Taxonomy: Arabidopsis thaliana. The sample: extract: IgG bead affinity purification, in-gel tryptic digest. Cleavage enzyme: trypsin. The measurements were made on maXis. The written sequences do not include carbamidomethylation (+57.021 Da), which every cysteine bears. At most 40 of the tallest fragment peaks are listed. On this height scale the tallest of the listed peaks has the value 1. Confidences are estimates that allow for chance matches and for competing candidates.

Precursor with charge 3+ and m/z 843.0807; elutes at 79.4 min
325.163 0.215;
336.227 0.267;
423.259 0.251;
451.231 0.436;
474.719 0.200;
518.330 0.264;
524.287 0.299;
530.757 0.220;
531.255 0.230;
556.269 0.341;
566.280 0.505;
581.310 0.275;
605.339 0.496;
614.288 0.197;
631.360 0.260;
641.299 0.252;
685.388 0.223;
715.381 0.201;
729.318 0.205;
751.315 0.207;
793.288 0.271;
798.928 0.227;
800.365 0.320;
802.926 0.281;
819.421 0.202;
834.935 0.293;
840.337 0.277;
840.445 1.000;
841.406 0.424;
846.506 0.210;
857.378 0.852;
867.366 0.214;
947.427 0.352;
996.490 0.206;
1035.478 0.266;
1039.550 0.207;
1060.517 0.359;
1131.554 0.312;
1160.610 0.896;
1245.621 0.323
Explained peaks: y(3) = 451.23; y(4) = 614.29; y(5) = 729.32; y(6) = 857.38; b(4) = 556.27; b(6) = 800.37; b(7) = 947.43; b(8) = 1060.52; b(8)²⁺ = 530.76; b(9) = 1131.55; b(9)²⁺ = 566.28; y(6)-NH3 = 840.34; b(8)²⁺ 13C = 531.26
Putative peptide: (+42.01)-LRDEPM(+15.99)FLALAQNIQDYFER [35%]; else none of these [65%]
Measured neutral mass: 2526.220 Da